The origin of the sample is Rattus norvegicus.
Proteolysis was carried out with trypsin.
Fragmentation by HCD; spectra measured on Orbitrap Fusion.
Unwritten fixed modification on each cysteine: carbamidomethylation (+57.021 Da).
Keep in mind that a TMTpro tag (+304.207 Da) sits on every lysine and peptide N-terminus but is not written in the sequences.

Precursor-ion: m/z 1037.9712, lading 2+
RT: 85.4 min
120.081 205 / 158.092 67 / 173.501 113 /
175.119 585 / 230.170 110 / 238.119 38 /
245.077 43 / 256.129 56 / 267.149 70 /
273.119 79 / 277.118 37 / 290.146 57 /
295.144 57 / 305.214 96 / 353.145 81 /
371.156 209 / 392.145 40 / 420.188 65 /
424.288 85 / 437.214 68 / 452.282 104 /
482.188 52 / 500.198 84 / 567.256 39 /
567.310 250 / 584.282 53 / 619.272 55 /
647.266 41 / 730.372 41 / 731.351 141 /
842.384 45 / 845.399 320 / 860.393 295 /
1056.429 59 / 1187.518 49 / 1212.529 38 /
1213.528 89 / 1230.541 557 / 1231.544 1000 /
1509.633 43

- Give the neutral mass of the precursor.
  Applying (m/z − 1.00728) × 2 yields 2073.928 Da.

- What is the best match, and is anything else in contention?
  FDYDPGTDEFFFDR
Estimated confidence: near certain

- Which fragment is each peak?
  y1 at 175.12, y2 at 290.15, y3 at 437.21, y4 at 584.28, y5 at 731.35, y6 at 860.39, y10 at 1230.54, b1 at 452.28, b2 at 567.31, b3 at 730.37, b4 at 845.40, y1-NH3 at 158.09, y2-NH3 at 273.12, y3-NH3 at 420.19, y6-H2O at 842.38, y10-H2O at 1212.53, a1 at 424.29, int PGT-H2O at 238.12, int DE at 245.08, int PGT at 256.13, int FF-CO at 267.15, int EF at 277.12, int FF at 295.14, int DPGT at 371.16, int DEF at 392.15, int PGTDE at 500.20, int PGTDEF at 647.27, imm F at 120.08, cleaved tag at 305.21

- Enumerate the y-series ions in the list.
  y1, y2, y3, y4, y5, y6 and y10.

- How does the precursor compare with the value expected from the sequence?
  Against the calculated m/z of 1037.9713, the error is -0.1 ppm.

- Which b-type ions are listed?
  b1, b2, b3 and b4.